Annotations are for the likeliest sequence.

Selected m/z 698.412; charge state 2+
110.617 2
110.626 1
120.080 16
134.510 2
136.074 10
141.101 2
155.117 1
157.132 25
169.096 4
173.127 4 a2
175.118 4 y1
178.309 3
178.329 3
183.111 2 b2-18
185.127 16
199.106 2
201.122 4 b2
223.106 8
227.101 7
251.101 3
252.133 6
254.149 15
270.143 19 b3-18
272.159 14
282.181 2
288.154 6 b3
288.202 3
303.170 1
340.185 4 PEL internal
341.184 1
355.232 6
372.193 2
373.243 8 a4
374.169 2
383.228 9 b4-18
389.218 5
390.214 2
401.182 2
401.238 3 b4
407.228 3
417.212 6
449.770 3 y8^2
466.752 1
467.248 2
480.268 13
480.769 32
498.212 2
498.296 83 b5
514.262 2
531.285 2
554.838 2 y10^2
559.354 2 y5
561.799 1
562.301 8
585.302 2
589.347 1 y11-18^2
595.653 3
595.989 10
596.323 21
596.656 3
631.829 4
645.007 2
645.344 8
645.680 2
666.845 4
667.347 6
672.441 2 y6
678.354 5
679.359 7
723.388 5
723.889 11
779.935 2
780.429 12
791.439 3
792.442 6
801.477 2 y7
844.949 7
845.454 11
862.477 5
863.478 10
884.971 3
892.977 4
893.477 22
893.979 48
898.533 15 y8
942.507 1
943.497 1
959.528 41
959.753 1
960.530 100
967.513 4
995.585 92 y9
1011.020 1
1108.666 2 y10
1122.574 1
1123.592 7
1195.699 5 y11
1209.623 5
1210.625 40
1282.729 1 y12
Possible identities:
1. LSSLPPELGLLTR [very high, 99%]
Matched intensity: 29%; Stretches of unproven order: G9-T12

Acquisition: Organisms in this study: Yarrowia lipolytica and Rhodotorula toruloides. Experimental condition: strain: IFO0880; material: cells; method: label-free data-dependent acquisition, Orbitrap Fusion Lumos. Digestion was done with trypsin. MS2 fragmentation method: HCD.